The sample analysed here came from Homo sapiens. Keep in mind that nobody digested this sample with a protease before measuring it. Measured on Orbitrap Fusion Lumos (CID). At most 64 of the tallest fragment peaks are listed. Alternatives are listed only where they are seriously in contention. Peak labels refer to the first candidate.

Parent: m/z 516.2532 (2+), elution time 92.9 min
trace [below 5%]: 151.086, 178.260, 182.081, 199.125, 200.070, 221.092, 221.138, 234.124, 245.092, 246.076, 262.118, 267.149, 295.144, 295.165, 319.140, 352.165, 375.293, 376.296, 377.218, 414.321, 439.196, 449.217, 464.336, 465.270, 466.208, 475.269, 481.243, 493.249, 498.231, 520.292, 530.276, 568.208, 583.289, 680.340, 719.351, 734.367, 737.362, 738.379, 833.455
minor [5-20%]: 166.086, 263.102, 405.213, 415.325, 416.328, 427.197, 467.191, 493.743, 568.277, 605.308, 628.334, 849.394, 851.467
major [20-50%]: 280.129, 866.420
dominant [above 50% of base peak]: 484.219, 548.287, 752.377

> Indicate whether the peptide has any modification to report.
No modification to report.

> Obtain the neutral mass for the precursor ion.
From (m/z − 1.00728) × 2 we get 1030.492 Da.

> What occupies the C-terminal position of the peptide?
Phenylalanine, F.

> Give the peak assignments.
166.086: y(1)
280.129: y(2)
427.197: y(3)
484.219: y(4)
583.289: y(5)
680.340: y(6)
737.362: y(7)
295.144: b(2)
352.165: b(3)
449.217: b(4)
548.287: b(5)
605.308: b(6)
752.377: b(7)
866.420: b(8)
262.118: y(2)-H2O
263.102: y(2)-NH3
466.208: y(4)-H2O
467.191: y(4)-NH3
530.276: b(5)-H2O
734.367: b(7)-H2O
849.394: b(8)-NH3
267.149: a(2)
520.292: a(5)
319.140: internal GFN

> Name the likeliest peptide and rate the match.
FFGPVGFNF, probability 0.99
Probably mixed in: SFGLYGLLY, charge 2, m/z 516.77; its peaks: y(1) 182.081, y(2) 295.165, b(4) 405.213, y(4) 465.270, b(5) 568.277, y(5) 628.334, b(7) 738.379, b(8) 851.467